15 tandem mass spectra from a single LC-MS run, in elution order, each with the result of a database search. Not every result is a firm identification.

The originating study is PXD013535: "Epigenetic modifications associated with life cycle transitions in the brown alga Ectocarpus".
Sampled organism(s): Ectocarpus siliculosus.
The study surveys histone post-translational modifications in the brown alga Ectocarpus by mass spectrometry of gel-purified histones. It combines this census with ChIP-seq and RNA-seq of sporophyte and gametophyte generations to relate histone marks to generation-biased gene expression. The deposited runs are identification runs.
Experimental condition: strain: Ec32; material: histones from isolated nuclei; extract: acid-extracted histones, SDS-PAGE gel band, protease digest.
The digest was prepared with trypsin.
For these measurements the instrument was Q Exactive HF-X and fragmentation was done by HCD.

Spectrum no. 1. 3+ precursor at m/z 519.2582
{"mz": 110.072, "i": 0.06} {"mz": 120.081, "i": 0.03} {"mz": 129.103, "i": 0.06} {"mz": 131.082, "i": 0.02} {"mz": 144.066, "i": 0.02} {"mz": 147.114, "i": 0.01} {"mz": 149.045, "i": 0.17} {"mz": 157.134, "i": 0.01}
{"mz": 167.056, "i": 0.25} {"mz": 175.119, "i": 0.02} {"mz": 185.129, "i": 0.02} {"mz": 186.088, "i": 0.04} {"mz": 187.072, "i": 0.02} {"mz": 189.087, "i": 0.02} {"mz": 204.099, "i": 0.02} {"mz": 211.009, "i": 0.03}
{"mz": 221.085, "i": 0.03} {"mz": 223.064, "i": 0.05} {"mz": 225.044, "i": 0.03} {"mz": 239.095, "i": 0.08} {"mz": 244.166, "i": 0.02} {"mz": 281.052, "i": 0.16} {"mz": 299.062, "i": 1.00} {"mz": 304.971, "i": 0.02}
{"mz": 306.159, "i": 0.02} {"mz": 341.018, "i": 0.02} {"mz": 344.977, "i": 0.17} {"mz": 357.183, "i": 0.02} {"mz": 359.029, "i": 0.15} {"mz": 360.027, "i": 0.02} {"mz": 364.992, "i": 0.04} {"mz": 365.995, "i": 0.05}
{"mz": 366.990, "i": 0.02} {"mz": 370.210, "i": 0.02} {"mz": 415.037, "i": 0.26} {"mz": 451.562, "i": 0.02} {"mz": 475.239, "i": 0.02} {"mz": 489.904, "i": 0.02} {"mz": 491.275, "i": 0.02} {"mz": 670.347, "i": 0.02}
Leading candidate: DTKRPDVQQFHNA
How sure: leaning
Peak identities: {"204.099": "y2", "670.347": "y11(2+)", "357.183": "b6(2+)", "186.088": "y2-H2O", "187.072": "y2-NH3", "189.087": "a2", "110.072": "imm H", "120.081": "imm F"}

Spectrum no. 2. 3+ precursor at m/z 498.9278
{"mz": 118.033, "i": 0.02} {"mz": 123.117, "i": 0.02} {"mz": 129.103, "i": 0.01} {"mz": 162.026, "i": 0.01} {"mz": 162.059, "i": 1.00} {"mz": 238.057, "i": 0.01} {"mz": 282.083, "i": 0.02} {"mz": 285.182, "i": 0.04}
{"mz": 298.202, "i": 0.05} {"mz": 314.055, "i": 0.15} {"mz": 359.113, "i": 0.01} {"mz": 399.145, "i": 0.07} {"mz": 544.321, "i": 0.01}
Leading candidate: AGASHTIPSEAGQIR
How sure: tentative
Peak identities: {"544.321": "y5"}

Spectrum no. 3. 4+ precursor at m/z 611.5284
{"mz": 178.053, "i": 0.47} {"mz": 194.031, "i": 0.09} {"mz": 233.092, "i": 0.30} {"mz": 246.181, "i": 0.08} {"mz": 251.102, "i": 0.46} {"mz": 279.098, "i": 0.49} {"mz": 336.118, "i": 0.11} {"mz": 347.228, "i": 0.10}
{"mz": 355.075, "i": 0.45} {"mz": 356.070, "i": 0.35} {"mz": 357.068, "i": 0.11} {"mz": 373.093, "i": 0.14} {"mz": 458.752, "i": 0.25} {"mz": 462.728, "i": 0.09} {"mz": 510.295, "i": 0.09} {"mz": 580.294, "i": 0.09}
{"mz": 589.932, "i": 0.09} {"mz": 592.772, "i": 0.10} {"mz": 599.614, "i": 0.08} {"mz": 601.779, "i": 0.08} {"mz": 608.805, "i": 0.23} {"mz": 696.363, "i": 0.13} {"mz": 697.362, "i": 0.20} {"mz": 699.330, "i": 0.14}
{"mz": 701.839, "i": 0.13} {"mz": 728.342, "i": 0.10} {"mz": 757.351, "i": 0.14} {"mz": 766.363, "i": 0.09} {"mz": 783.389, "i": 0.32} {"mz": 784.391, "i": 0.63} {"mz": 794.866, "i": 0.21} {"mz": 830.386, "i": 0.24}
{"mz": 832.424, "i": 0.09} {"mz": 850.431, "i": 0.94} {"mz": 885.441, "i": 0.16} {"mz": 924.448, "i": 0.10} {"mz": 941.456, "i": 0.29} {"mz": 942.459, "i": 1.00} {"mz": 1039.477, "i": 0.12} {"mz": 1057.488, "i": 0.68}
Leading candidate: GDSSGELHAGEGEGGADAGLRTEGGR at M+1
How sure: fairly confident
Mods: none
Bond coverage: 11 of 25
Peak identities: {"458.752": "y9(2+)", "580.294": "y12(2+)", "608.805": "y13(2+)", "701.839": "y15(2+)", "766.363": "y16(2+)", "794.866": "y17(2+)", "830.386": "y18(2+)", "599.614": "y19(3+)", "699.330": "y22(3+)", "728.342": "y23(3+)", "757.351": "y24(3+)", "1039.477": "y22-H2O(2+)"}

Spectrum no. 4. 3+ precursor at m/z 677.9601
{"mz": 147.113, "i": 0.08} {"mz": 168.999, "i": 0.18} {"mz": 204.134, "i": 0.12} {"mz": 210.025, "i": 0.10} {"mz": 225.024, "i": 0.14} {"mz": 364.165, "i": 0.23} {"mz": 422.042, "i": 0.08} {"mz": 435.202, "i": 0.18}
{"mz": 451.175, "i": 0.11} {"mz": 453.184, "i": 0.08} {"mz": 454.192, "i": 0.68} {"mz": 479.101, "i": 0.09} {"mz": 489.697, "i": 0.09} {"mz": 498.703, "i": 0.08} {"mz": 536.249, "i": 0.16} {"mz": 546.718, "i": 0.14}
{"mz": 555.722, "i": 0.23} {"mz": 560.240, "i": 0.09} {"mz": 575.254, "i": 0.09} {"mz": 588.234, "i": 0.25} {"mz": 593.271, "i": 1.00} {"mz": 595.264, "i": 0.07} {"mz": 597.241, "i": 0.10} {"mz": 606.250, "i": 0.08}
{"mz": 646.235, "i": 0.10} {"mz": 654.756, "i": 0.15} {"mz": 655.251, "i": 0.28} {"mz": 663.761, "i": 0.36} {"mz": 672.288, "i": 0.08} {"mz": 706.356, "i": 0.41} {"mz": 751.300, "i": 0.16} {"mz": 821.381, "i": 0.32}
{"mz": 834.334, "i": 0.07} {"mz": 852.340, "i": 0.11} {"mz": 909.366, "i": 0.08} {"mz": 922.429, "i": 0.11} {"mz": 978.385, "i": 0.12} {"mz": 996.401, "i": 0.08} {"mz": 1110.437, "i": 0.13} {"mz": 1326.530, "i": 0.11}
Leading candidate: C(pyrocam)AVHHYTGSNTDLGTAC(cam)GK
How sure: leaning
Peak identities: {"147.113": "y1", "204.134": "y2", "364.165": "y3", "435.202": "y4", "536.249": "y5", "593.271": "y6", "706.356": "y7", "821.381": "y8", "922.429": "y9", "451.175": "b4", "588.234": "b5", "751.300": "b6", "852.340": "b7", "909.366": "b8", "996.401": "b9", "498.703": "b9(2+)", "1110.437": "b10", "555.722": "b10(2+)", "606.250": "b11(2+)", "663.761": "b12(2+)", "834.334": "b7-H2O", "978.385": "b9-H2O", "489.697": "b9-H2O(2+)", "546.718": "b10-H2O(2+)", "597.241": "b11-H2O(2+)", "654.756": "b12-H2O(2+)", "655.251": "b12-NH3(2+)", "560.240": "a5", "672.288": "prec-NH3(3+)"}

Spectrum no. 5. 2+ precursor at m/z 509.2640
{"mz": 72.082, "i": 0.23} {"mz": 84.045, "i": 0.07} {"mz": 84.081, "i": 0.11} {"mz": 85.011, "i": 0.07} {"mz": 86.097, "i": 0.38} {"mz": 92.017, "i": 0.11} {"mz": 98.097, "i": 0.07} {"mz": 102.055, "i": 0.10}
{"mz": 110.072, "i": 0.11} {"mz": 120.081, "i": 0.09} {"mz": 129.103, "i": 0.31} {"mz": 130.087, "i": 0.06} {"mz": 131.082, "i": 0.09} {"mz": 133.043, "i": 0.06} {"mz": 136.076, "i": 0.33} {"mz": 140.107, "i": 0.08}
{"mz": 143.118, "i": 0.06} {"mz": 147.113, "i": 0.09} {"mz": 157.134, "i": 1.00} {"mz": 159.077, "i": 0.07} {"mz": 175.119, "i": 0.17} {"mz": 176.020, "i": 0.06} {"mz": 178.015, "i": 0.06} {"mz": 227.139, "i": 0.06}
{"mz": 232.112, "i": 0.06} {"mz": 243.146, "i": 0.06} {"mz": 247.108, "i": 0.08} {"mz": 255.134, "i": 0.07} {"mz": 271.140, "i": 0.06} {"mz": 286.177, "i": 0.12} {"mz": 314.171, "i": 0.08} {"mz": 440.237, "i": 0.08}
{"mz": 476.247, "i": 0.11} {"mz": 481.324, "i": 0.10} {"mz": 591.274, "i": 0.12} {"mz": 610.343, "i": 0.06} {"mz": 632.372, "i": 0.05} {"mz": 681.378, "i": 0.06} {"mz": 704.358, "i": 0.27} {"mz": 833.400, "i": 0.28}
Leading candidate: AIELDEATR
How sure: confident
Mods: none
Bond coverage: 5 of 8
Peak identities: {"175.119": "y1", "476.247": "y4", "591.274": "y5", "704.358": "y6", "833.400": "y7", "314.171": "b3", "157.134": "a2", "286.177": "a3", "84.045": "imm E-H2O", "86.097": "imm L/I", "102.055": "imm E"}

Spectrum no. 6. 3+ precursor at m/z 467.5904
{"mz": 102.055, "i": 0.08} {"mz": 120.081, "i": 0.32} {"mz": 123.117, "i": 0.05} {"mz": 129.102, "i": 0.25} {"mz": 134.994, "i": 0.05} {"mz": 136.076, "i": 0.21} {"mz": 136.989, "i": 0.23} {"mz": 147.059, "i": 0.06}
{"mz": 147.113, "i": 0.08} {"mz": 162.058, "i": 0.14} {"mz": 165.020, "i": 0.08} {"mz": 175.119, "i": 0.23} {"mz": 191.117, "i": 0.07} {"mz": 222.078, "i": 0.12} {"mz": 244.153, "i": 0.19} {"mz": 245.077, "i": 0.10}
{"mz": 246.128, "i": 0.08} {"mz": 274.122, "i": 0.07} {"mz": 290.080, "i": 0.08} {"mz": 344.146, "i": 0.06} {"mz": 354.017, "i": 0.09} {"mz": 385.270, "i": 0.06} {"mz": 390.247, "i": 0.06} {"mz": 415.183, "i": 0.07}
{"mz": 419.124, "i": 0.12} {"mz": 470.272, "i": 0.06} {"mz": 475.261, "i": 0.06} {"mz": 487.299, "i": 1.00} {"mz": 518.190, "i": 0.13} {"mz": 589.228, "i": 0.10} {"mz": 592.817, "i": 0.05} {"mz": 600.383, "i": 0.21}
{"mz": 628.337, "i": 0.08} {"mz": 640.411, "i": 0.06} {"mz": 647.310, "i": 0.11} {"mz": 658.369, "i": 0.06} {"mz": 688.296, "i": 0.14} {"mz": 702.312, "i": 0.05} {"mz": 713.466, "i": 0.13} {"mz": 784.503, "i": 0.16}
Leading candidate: VC(pam)DEVAIIPSKR
How sure: leaning
Peak identities: {"175.119": "y1", "390.247": "y3", "487.299": "y4", "244.153": "y4(2+)", "600.383": "y5", "713.466": "y6", "784.503": "y7", "274.122": "b2", "518.190": "b4", "688.296": "b6", "470.272": "y4-NH3", "246.128": "a2", "245.077": "internal DE", "290.080": "internal C(pam)D", "344.146": "internal DEV", "415.183": "internal DEVA", "419.124": "internal C(pam)DE", "102.055": "imm E"}

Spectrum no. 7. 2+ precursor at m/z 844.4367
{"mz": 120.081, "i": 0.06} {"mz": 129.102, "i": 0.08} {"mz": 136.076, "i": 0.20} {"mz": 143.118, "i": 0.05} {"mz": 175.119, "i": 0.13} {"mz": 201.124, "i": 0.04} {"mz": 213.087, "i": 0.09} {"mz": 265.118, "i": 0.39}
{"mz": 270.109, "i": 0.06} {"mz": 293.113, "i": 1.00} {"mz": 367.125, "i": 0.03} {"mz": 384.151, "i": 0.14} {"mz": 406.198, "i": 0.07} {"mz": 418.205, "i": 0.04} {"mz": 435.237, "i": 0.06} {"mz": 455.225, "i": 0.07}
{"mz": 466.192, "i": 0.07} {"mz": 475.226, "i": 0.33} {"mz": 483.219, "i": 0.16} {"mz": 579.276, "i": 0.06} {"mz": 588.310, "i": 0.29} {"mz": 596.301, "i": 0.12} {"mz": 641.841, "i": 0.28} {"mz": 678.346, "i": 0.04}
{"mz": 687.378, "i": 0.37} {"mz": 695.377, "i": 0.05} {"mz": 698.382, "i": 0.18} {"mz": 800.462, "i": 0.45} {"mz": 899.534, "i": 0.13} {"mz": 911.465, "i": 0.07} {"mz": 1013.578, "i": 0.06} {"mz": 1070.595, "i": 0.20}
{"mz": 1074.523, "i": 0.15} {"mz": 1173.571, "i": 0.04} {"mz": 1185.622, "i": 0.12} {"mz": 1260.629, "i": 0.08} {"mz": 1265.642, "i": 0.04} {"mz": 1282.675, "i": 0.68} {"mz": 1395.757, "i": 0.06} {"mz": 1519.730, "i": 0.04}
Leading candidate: YELPDGNVIVIGNER
How sure: confident
Mods: none
Bond coverage: 12 of 14
Peak identities: {"175.119": "y1", "418.205": "y3", "475.226": "y4", "588.310": "y5", "687.378": "y6", "800.462": "y7", "899.534": "y8", "1013.578": "y9", "1070.595": "y10", "1185.622": "y11", "1282.675": "y12", "641.841": "y12(2+)", "1395.757": "y13", "698.382": "y13(2+)", "293.113": "b2", "406.198": "b3", "1265.642": "y12-NH3", "265.118": "a2", "213.087": "internal PD", "270.109": "internal PDG", "384.151": "internal PDGN", "483.219": "internal PDGNV", "596.301": "internal PDGNVI", "136.076": "imm Y"}

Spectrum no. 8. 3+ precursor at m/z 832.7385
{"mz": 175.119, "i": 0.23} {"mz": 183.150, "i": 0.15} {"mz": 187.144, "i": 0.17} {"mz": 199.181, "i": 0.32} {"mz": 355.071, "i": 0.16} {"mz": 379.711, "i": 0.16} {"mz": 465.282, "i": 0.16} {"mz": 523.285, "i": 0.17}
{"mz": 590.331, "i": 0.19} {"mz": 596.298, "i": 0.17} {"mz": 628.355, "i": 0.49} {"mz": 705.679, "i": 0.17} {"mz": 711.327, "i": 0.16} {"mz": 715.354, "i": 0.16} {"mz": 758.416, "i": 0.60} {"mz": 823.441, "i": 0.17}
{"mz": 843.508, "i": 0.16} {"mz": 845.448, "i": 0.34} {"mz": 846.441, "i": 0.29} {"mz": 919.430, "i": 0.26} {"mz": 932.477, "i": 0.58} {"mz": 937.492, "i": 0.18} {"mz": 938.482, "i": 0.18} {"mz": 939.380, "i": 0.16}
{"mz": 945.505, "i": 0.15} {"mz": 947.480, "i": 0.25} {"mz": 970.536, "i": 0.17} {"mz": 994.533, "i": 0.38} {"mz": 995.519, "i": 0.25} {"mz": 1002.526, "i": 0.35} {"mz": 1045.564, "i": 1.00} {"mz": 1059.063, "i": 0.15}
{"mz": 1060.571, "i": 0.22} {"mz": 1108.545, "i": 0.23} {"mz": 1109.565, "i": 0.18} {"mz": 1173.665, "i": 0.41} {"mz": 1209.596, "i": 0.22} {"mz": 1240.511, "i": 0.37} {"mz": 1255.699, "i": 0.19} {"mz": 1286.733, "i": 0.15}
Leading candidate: FSFHEQYWDPISDGAKDLIAR at M+1
How sure: tentative
Peak identities: {"175.119": "y1", "843.508": "y8", "1045.564": "y10", "523.285": "y10(2+)", "1255.699": "y12", "628.355": "y12(2+)", "1240.511": "b9"}

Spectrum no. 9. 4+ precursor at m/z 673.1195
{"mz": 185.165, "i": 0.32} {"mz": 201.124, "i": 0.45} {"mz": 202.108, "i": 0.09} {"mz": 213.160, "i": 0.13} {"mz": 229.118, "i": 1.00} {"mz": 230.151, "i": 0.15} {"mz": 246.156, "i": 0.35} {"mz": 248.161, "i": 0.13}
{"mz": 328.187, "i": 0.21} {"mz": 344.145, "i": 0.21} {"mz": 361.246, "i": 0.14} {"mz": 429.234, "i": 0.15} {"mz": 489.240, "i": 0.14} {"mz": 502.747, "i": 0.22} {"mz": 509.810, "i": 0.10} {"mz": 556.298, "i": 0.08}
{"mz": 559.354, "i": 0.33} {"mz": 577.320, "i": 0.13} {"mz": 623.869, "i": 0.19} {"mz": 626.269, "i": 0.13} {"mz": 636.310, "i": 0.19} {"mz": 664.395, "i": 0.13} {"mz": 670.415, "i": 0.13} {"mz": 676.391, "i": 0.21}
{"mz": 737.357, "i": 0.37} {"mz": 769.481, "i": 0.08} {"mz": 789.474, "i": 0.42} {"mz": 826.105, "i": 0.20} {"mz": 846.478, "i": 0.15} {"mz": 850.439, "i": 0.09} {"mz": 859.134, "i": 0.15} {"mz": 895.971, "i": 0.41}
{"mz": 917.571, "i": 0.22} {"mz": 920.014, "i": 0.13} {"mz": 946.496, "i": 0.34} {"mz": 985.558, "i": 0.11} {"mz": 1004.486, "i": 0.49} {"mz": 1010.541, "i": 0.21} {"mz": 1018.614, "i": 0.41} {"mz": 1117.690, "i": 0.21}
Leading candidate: IVDIDLKTPARPPAFGFITFQDAR at M+1
How sure: confident
Mods: none
Bond coverage: 13 of 23
Peak identities: {"246.156": "y2", "489.240": "y4", "636.310": "y5", "737.357": "y6", "850.439": "y7", "895.971": "y16(2+)", "946.496": "y17(2+)", "1010.541": "y18(2+)", "826.105": "y22(3+)", "859.134": "y23(3+)", "213.160": "b2", "328.187": "b3", "556.298": "b5", "846.478": "b16(2+)", "920.014": "b17(2+)", "185.165": "a2", "344.145": "internal DID"}

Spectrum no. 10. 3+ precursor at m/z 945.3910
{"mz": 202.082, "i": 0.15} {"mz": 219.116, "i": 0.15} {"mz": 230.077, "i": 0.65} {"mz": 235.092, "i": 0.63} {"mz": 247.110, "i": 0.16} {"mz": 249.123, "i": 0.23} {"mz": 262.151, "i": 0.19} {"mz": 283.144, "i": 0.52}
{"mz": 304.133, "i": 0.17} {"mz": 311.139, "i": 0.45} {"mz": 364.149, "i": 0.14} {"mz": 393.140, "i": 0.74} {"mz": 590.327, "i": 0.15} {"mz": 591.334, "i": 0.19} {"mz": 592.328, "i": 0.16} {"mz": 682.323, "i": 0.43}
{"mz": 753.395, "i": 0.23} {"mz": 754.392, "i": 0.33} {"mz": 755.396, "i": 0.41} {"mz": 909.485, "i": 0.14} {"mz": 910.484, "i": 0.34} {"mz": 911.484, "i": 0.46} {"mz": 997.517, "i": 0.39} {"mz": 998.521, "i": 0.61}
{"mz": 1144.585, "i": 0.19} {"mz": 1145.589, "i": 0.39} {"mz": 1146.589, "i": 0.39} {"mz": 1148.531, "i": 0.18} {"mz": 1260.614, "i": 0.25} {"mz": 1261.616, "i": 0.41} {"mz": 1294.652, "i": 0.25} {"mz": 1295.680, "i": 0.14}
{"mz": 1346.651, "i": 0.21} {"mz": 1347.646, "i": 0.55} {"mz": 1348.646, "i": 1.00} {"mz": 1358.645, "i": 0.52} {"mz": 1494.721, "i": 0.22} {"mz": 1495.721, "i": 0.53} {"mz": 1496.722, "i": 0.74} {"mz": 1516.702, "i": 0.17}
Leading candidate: YFLTANEGDGREYGEEDTEEFFTD
How sure: tentative
Peak identities: {"235.092": "y2", "311.139": "b2", "364.149": "y3-H2O", "283.144": "a2"}

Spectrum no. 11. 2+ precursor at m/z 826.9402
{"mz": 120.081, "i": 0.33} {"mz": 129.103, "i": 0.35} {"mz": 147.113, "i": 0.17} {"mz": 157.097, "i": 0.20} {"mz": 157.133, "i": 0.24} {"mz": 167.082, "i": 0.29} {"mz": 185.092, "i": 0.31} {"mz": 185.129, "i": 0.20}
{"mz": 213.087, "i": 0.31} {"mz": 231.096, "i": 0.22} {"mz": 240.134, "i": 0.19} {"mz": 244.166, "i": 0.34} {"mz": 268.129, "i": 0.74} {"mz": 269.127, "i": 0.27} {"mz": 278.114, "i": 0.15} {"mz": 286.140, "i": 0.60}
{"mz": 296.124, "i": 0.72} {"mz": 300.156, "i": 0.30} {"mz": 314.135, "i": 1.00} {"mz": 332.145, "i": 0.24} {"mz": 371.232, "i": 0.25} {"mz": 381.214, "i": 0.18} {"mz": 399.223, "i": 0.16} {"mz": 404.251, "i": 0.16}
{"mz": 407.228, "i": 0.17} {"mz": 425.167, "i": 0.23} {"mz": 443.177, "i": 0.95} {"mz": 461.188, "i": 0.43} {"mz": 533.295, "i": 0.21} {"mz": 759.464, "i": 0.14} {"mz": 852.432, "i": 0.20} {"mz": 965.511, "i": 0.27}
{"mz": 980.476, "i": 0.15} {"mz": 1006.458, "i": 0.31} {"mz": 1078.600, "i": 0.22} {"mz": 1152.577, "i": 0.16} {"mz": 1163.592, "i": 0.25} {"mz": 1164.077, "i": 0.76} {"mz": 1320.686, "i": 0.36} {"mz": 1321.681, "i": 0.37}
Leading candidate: ALDAGFILTC(pam)VAYPK
How sure: leaning
Peak identities: {"147.113": "y1", "244.166": "y2", "407.228": "y3", "852.432": "y7", "965.511": "y8", "1078.600": "y9", "185.129": "b2", "300.156": "b3", "129.103": "y1-H2O", "157.133": "a2", "120.081": "imm F"}

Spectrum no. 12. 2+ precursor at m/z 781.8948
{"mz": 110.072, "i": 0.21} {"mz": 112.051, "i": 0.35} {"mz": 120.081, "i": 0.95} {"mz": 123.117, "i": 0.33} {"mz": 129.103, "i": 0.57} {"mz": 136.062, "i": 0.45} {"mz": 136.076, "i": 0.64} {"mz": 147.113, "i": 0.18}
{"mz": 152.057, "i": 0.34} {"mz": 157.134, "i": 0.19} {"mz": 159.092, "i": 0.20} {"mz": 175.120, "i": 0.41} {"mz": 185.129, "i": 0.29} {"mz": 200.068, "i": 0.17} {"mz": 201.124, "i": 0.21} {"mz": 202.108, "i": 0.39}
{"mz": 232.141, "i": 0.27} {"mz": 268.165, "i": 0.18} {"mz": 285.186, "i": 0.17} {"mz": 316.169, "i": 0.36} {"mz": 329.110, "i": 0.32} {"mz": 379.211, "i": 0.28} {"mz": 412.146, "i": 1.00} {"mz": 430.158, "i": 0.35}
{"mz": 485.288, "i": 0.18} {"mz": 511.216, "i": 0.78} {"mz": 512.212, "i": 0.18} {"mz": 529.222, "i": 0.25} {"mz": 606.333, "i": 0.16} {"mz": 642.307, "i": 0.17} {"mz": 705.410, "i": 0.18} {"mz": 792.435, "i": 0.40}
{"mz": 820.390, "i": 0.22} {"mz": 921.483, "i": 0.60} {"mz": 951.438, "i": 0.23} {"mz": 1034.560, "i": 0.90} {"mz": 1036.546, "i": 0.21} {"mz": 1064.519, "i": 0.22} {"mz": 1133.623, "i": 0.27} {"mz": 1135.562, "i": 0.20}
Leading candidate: (fo)-GNETVLESVQVFGR
How sure: fairly confident
Mods: formylation on the N-terminus
Bond coverage: 11 of 13
Peak identities: {"175.120": "y1", "232.141": "y2", "379.211": "y3", "606.333": "y5", "705.410": "y6", "792.435": "y7", "921.483": "y8", "1034.560": "y9", "1133.623": "y10", "200.068": "b2", "329.110": "b3", "430.158": "b4", "529.222": "b5", "642.307": "b6", "412.146": "b4-H2O", "511.216": "b5-H2O", "201.124": "internal TV", "120.081": "imm F"}

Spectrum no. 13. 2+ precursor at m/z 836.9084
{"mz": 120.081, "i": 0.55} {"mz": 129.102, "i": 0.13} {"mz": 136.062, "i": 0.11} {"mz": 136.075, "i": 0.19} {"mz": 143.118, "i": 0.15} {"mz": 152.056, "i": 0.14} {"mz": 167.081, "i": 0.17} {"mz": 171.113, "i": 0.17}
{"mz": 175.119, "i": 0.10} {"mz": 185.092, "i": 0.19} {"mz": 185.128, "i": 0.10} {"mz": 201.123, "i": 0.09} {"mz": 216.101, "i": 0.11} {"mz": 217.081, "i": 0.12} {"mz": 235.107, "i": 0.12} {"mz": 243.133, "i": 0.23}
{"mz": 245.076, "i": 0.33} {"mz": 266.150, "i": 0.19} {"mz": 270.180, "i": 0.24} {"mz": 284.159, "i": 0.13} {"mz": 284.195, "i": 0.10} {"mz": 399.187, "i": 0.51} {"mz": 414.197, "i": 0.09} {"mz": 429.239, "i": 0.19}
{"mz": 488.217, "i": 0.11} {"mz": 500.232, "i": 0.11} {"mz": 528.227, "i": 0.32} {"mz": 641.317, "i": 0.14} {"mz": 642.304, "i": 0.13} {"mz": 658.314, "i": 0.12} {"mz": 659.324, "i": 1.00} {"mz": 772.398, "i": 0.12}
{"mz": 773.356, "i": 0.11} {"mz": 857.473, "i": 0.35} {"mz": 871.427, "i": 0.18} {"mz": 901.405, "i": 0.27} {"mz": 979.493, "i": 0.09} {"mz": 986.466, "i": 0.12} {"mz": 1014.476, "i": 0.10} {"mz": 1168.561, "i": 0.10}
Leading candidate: MLQDGIDGAIPSVDEL
How sure: fairly confident
Mods: none
Bond coverage: 5 of 15
Peak identities: {"659.324": "y6", "772.398": "y7", "488.217": "b4", "658.314": "b6", "773.356": "b7", "901.405": "b9", "1014.476": "b10", "243.133": "y2-H2O", "641.317": "y6-H2O", "266.150": "internal PSV-H2O", "284.159": "internal PSV", "399.187": "internal PSVD", "414.197": "internal LQDG", "528.227": "internal PSVDE"}

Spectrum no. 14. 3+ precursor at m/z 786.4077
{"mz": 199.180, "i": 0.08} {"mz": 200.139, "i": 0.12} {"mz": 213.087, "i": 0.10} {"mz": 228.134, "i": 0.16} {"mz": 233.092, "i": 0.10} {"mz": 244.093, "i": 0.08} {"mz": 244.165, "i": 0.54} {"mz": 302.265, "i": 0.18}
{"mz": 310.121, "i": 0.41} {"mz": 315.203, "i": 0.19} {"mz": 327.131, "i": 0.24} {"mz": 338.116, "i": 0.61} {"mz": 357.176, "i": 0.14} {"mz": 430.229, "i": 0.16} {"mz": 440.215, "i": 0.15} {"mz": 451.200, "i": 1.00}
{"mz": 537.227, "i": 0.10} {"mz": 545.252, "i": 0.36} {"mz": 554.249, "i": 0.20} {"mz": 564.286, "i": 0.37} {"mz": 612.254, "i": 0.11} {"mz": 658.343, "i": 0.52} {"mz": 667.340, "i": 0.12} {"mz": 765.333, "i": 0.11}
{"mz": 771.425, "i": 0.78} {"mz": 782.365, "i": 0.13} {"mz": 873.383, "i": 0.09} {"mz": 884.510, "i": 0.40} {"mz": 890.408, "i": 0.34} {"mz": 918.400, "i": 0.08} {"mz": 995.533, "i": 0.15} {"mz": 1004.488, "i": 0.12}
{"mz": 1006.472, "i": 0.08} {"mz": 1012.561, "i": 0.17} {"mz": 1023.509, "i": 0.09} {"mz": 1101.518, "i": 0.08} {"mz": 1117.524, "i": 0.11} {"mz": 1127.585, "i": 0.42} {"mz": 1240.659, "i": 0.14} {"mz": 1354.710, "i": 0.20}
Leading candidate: C(pam)YILPDNLNLDQLLIDDAPK
How sure: leaning
Peak identities: {"244.165": "y2", "315.203": "y3", "430.229": "y4", "545.252": "y5", "658.343": "y6", "771.425": "y7", "884.510": "y8", "1012.561": "y9", "1127.585": "y10", "1240.659": "y11", "1354.710": "y12", "338.116": "b2", "451.200": "b3", "564.286": "b4", "890.408": "b7", "1117.524": "b9", "995.533": "y9-NH3", "873.383": "b7-NH3", "310.121": "a2", "200.139": "internal NL-CO", "213.087": "internal PD", "228.134": "internal NL", "244.093": "internal DQ", "327.131": "internal PDN", "357.176": "internal LDQ", "440.215": "internal LPDN", "667.340": "internal PDNLNL"}

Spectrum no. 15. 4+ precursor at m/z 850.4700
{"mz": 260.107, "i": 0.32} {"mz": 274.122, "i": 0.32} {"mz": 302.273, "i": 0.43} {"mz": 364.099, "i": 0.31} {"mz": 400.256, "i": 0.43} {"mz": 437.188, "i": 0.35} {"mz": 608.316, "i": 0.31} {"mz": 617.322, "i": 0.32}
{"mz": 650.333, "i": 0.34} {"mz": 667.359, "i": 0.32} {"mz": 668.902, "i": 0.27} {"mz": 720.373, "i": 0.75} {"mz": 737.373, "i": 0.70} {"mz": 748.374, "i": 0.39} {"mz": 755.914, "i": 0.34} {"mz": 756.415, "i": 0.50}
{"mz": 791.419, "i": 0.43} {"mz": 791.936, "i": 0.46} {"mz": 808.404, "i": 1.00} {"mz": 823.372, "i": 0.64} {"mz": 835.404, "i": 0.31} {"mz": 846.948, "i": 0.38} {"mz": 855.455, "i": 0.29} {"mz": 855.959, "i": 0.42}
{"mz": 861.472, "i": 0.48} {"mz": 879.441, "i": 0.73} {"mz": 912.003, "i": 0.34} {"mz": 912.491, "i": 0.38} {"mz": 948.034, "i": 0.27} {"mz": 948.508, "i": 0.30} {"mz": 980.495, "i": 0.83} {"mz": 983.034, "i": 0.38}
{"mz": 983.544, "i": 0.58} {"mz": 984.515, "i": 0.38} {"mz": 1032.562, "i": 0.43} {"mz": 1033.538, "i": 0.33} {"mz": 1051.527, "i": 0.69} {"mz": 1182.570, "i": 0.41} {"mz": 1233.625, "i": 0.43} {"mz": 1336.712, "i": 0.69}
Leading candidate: INLVSYKDAASAVVAALQAGINQIKDVDGAPGVK at M+3
How sure: tentative
Peak identities: {"400.256": "y4", "755.914": "y15(2+)", "791.419": "y16(2+)", "855.455": "y17(2+)", "912.003": "y18(2+)", "983.034": "y20(2+)", "1032.562": "y21(2+)", "1233.625": "b12", "617.322": "b12(2+)", "846.948": "y17-NH3(2+)", "608.316": "b12-H2O(2+)", "756.415": "y15(2+) isotope", "855.959": "y17(2+) isotope", "983.544": "y20(2+) isotope"}